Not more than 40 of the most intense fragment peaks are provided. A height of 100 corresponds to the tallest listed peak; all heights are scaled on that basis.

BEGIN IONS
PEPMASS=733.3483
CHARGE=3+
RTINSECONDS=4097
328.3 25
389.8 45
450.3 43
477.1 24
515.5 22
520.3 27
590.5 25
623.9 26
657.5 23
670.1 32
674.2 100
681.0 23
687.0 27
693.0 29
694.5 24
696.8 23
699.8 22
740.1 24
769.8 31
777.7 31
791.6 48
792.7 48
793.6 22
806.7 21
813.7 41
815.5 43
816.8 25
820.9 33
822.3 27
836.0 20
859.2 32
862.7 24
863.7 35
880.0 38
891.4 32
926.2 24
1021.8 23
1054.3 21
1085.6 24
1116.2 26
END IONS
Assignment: (ac)-GVEIKESAVSDAEFEDM(ox)KR
How sure: 60%
Marked peaks: 450.3 y_3+, 815.5 y_14++, 328.3 b_3+, 694.5 y_5+ or y_18-H2O+++

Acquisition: The sample is from Haloferax volcanii. The proteins had been digested by trypsin. Note that the data were acquired on LTQ Orbitrap Velos with CID fragmentation. Fragment masses are of low resolution, good to about 0.5 m/z.